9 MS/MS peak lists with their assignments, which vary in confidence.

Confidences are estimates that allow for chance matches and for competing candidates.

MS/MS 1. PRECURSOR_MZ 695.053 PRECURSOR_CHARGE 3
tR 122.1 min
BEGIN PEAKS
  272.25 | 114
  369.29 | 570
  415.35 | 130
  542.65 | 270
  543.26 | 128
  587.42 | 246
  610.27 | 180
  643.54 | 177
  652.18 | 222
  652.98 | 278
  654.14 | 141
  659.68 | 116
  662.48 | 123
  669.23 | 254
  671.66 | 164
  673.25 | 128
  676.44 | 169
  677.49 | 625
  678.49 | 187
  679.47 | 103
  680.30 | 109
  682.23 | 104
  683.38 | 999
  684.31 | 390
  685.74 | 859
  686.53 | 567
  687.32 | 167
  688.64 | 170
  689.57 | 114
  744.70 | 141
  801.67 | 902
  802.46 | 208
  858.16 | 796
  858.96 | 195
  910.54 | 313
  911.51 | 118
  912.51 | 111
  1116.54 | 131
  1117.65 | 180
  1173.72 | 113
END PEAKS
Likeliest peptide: [TMT6plex]-VDSMPLTEAPAFILPPR, 90%
Elemental formula: C93[13C]4H156N21[15N]O26S; Theoretical neutral mass: 2082.1386 Da; Bond coverage: 6 of 16; Source protein: Myosin light chain kinase, smooth muscle (MYLK, Q15746); Neutral mass: 2082.137 Da
Interpreted peaks: 801.67 b_13²⁺, 858.16 b_14²⁺, 369.29 y_3, 910.54 y_8, 587.42 b_9²⁺, 671.66 b_11²⁺, 744.70 b_12²⁺, 662.48 b_4 or b_11-H2O²⁺, 911.51 y_8 iso1, 272.25 y_2, 1173.72 b_9

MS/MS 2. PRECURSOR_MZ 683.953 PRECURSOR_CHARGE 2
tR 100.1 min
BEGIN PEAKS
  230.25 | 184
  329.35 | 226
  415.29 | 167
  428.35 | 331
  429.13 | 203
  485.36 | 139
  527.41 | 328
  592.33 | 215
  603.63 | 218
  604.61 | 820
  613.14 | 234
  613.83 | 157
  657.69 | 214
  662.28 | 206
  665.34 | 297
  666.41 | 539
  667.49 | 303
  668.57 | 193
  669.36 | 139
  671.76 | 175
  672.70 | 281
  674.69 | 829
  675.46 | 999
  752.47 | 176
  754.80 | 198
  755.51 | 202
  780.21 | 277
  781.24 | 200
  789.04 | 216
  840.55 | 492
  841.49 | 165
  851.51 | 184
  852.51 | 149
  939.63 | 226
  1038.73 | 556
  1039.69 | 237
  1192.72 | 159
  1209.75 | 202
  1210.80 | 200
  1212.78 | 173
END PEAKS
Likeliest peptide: [TMT6plex]-VVVPQIIITR, 98%
Elemental formula: C61[13C]4H116N15[15N]O15; Theoretical neutral mass: 1365.8911 Da; Bond coverage: 5 of 9; Source protein: Spermatogenesis-associated protein 33 (SPATA33, Q96N06); Neutral mass: 1365.891 Da
Interpreted peaks: 674.69 prec-H2O²⁺, 1038.73 y_9, 840.55 y_7, 428.35 b_2, 527.41 b_3, 1039.69 y_9 iso1, 939.63 y_8, 329.35 b_1, 752.47 b_5, 841.49 y_7 iso1, 1192.72 b_9, 485.36 y_4-NH3

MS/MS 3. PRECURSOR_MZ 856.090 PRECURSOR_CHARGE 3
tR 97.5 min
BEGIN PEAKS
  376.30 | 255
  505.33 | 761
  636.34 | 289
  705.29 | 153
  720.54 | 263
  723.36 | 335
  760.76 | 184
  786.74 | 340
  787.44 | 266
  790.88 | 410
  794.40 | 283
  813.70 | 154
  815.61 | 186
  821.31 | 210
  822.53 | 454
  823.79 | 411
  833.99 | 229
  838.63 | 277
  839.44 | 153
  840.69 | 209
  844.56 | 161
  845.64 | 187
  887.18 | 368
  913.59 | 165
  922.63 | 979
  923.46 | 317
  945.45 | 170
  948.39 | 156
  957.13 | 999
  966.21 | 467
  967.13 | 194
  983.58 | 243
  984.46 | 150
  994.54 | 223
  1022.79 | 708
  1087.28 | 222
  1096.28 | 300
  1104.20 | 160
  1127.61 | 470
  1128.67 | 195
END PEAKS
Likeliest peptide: [TMT6plex]-LAYGGYEGSPQGYAEASMEK[TMT6plex], 99%
Elemental formula: C108[13C]8H174N24[15N]2O37S; Theoretical neutral mass: 2565.2463 Da; Bond coverage: 10 of 19; Source protein: Tensin-2 (TNS2, Q63HR2); Neutral mass: 2565.248 Da
Interpreted peaks: 957.13 b_17-H2O²⁺, 922.63 b_16²⁺, 505.33 y_2, 1127.61 b_9, 966.21 b_17²⁺, 822.53 b_14²⁺, 887.18 b_15²⁺, 786.74 b_13²⁺, 723.36 y_4, 923.46 y_6, 1096.28 b_19²⁺, 636.34 y_3, 794.40 y_5, 720.54 y_11²⁺, 376.30 y_1, 983.58 b_7, 994.54 y_7, 1128.67 b_9 iso1, 913.59 b_16-H2O²⁺, 705.29 b_12²⁺, 984.46 b_7 iso1

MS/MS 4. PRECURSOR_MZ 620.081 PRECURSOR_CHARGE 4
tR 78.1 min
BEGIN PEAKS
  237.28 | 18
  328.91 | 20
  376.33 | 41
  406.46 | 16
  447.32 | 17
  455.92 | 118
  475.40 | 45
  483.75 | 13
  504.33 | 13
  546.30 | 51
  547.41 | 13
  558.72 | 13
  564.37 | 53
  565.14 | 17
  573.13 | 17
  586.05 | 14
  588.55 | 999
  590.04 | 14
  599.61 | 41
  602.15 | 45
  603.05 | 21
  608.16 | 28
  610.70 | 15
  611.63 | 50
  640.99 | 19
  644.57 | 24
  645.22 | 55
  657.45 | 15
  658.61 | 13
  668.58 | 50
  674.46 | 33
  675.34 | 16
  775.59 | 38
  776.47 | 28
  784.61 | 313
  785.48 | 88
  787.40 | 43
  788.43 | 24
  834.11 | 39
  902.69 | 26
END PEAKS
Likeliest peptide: [TMT6plex]-ALEEDIENHATDVHQAVK[TMT6plex], 99%
Elemental formula: C101[13C]8H175N27[15N]2O36; Theoretical neutral mass: 2476.2964 Da; Bond coverage: 8 of 17; Neutral mass: 2476.295 Da
Interpreted peaks: 784.61 b_12²⁺, 455.92 y_6²⁺, 546.30 y_3, 475.40 y_2, 787.40 b_5, 599.61 y_9²⁺, 376.33 y_1, 834.11 b_13²⁺, 674.46 y_4, 902.69 b_14²⁺, 788.43 b_5 iso1, 675.34 y_4 iso1, 547.41 y_3 iso1

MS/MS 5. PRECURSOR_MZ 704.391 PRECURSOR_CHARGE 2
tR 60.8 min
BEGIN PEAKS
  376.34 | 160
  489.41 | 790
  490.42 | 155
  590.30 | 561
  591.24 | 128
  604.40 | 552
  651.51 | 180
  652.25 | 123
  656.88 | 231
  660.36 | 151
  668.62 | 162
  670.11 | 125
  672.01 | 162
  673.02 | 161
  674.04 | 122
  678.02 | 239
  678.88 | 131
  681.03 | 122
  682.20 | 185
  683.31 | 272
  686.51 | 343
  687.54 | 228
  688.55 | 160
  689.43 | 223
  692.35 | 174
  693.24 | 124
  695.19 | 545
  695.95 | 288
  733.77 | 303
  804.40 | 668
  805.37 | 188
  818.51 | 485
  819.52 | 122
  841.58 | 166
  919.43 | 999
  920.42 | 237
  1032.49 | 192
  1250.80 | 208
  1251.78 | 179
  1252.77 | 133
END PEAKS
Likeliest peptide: [TMT6plex]-GSTDVDDLK[TMT6plex], 99%
Elemental formula: C54[13C]8H104N12[15N]2O22; Theoretical neutral mass: 1406.7659 Da; Bond coverage: 5 of 8; Source protein: Isoform 3 of Kinesin-like protein KIF1B (KIF1B, O60333-3); Neutral mass: 1406.767 Da
Interpreted peaks: 919.43 b_7, 489.41 y_2, 804.40 b_6, 590.30 b_4, 604.40 y_3, 695.19 prec-H2O²⁺, 818.51 y_5, 920.42 b_7 iso1, 689.43 b_5, 1032.49 b_8, 805.37 b_6 iso1, 376.34 y_1, 490.42 y_2 iso1, 591.24 b_4 iso1, 819.52 y_5 iso1

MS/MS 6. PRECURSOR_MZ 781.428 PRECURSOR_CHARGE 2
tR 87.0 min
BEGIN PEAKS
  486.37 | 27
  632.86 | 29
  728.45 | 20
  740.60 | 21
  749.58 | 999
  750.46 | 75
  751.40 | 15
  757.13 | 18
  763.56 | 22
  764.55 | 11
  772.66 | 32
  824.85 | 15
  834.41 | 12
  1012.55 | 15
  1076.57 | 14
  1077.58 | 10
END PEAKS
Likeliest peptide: [TMT6plex]-QLM[Oxidation]SELETLPR, 60%; else anything else, 40%
Neutral mass: 1560.841 Da
Interpreted peaks: 772.66 prec-H2O²⁺, 486.37 y_4, 1076.57 b_7, 834.41 b_5, 1077.58 b_7 iso1

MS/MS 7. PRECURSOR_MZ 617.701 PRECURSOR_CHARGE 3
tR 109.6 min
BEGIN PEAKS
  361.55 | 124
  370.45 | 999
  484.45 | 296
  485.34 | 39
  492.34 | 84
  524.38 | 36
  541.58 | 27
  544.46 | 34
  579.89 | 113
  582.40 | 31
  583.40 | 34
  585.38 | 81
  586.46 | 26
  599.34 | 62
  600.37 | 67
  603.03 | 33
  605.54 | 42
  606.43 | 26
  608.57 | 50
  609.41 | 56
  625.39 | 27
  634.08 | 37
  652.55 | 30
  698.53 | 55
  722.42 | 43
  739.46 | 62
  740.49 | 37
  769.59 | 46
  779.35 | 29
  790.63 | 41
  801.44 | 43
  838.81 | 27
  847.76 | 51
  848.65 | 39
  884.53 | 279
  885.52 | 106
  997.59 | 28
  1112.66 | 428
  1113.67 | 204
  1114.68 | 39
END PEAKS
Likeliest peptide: [TMT6plex]-LLELADIDPTLRPR, 99%
Elemental formula: C80[13C]4H144N21[15N]O24; Theoretical neutral mass: 1850.0828 Da; Bond coverage: 7 of 13; Source protein: Dimethyladenosine transferase 1, mitochondrial (TFB1M, Q8WVM0); Neutral mass: 1850.081 Da
Interpreted peaks: 370.45 y_6²⁺, 1112.66 b_8, 484.45 y_8²⁺, 884.53 b_6, 1113.67 b_8 iso1, 361.55 y_9³⁺, 885.52 b_6 iso1, 585.38 b_3, 739.46 y_6, 769.59 b_5, 722.42 y_6-NH3, 605.54 b_9²⁺, 790.63 b_12²⁺, 634.08 y_11²⁺, 740.49 y_6 iso1, 524.38 y_4-NH3, 997.59 b_7, 586.46 b_3 iso1

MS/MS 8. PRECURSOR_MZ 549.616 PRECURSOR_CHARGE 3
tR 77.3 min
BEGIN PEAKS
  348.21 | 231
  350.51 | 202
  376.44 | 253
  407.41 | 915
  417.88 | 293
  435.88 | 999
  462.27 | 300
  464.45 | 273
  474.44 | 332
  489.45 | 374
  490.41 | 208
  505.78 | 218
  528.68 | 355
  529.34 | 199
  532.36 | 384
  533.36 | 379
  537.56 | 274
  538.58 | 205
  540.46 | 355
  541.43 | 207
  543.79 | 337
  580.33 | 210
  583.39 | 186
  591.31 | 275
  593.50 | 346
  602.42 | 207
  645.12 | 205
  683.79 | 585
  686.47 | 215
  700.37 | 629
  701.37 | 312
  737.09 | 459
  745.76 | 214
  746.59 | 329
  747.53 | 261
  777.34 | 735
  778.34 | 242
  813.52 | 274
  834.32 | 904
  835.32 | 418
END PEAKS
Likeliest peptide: [TMT6plex]-VEGGQLGGEEWTR, 99%
Elemental formula: C68[13C]4H112N19[15N]O24; Theoretical neutral mass: 1645.8263 Da; Bond coverage: 8 of 12; Source protein: SHC-transforming protein 1 (SHC1, P29353); Neutral mass: 1645.826 Da
Interpreted peaks: 435.88 b_7²⁺, 407.41 b_6²⁺, 834.32 y_7, 777.34 y_6, 700.37 b_5, 737.09 b_12²⁺, 835.32 y_7 iso1, 528.68 b_9²⁺, 593.50 b_10²⁺, 543.79 prec-H2O³⁺, 474.44 y_8²⁺, 701.37 b_5 iso1, 462.27 y_3, 417.88 y_7²⁺, 591.31 y_4, 813.52 b_6, 464.45 b_8²⁺, 778.34 y_6 iso1, 686.47 b_11²⁺

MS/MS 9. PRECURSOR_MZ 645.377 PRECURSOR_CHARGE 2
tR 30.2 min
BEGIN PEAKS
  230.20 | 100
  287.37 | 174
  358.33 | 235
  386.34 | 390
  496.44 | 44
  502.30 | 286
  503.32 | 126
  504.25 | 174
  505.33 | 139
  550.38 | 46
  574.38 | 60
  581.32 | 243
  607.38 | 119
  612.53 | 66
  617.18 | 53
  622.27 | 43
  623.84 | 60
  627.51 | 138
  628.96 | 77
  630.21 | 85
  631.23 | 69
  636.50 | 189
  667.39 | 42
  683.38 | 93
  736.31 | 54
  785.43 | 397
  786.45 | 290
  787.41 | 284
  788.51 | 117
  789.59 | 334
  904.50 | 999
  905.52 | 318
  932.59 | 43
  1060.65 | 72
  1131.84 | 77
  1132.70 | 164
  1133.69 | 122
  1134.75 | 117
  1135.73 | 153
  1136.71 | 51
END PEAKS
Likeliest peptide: [TMT6plex]-GVPAEGSSK[TMT6plex], 99%
Elemental formula: C50[13C]8H98N12[15N]2O18; Theoretical neutral mass: 1288.7393 Da; Bond coverage: 5 of 8; Source protein: Uncharacterized protein C15orf39 (C15orf39, Q6ZRI6); Neutral mass: 1288.739 Da
Interpreted peaks: 904.50 y_7, 386.34 b_2, 905.52 y_7 iso1, 502.30 y_8²⁺, 358.33 a_2 or y_1-H2O, 636.50 prec-H2O²⁺, 287.37 b_1, 607.38 y_4, 683.38 b_5, 736.31 y_5, 550.38 y_3

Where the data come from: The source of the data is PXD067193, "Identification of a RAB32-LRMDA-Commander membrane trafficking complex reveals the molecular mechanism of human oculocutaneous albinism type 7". Sample from Homo sapiens. The protease here was trypsin. Fragmentation method: CID. The fragment scans are low resolution (about ±0.5 m/z).